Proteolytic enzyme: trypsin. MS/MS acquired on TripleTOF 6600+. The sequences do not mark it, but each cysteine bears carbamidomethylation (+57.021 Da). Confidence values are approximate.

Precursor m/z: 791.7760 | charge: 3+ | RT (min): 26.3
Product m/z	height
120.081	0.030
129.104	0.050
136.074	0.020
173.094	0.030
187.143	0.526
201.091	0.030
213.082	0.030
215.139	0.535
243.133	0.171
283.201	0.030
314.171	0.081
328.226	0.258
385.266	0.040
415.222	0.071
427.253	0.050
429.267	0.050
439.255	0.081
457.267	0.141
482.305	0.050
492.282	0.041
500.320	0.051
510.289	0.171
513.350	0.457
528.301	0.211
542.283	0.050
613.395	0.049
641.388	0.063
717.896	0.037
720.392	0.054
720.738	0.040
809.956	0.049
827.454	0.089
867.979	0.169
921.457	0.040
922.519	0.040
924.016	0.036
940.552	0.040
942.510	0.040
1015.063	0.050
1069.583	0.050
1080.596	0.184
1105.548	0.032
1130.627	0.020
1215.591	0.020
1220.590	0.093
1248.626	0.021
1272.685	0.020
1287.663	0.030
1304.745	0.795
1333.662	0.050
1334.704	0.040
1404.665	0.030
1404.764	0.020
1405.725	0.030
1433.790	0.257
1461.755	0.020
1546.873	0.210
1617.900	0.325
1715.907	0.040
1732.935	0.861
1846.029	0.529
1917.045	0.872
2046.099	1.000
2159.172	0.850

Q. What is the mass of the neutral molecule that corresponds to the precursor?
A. A neutral mass of 2372.306 Da follows from (m/z − 1.00728) × 3.

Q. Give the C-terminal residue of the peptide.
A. Arginine, written R.

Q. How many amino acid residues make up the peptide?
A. Residues: 21.

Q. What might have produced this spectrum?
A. TLLEAIDAIEPPQRPTDKPLR (prob. 0.99)

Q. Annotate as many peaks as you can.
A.
187.143 a2
215.139 b2
243.133 internal-LE
314.171 internal-LEA
328.226 b3
427.253 internal-LLEA
439.255 b4-H2O
457.267 b4
510.289 b5-H2O
513.350 y4
528.301 b5
613.395 a6
641.388 b6
827.454 b8
922.519 b9-H2O
1069.583 b10
1304.745 y11
1433.790 y12
1546.873 y13
1617.900 y14
1715.907 y15-NH3
1732.935 y15
1846.029 y16
1917.045 y17
2046.099 y18
2159.172 y19